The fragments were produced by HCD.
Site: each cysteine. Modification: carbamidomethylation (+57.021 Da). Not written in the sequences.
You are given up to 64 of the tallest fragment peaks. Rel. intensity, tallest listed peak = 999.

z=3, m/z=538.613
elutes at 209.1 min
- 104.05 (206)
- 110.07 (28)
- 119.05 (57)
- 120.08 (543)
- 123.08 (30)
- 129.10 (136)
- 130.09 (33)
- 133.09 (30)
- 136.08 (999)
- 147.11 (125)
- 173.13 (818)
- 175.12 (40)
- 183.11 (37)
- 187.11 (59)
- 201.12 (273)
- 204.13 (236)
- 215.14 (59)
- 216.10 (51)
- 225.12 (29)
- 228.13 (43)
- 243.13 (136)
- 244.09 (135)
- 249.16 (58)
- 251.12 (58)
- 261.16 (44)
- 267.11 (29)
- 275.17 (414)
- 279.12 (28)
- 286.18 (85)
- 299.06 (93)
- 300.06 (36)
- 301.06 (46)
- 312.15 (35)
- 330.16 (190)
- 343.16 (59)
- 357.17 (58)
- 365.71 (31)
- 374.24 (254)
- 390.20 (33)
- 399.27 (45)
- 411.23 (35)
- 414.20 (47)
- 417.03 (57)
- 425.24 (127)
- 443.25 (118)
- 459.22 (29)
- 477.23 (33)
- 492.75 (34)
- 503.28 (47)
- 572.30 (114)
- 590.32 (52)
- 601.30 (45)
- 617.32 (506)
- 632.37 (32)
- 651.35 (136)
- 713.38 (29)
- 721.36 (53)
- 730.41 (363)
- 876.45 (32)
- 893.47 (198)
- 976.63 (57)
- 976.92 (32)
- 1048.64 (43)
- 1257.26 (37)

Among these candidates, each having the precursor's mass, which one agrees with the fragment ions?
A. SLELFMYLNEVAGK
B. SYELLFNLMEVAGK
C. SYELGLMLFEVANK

The answer is SLELFMYLNEVAGK, option A.

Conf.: 99%
Peak identities: 136.08 (Y immonium); 173.13 (a2); 120.08 (F immonium); 617.32 (y6); 275.17 (y3); 730.41 (y7); 201.12 (b2); 374.24 (y4); 204.13 (y2); 104.05 (M immonium); 893.47 (y8); 330.16 (b3); 129.10 (y1-H2O); 243.13 (internal LE); 244.09 (internal NE); 425.24 (b4-H2O); 147.11 (y1); 443.25 (b4); 572.30 (b5-H2O); 187.11 (y2-NH3); 343.16 (internal NEV); 215.14 (internal LE-CO); 251.12 (internal FM-CO); 357.17 (internal LNE); 721.36 (b6); 590.32 (b5); 216.10 (internal NE-CO); 414.20 (internal NEVA); 503.28 (y5); 261.16 (internal LF); 228.13 (internal LN); 183.11 (b2-H2O); 312.15 (b3-H2O); 390.20 (internal ELF); 130.09 (y1-NH3); 876.45 (y8-NH3); 365.71 (y7²⁺); 713.38 (y7-NH3); 225.12 (internal LE-H2O); 279.12 (internal FM)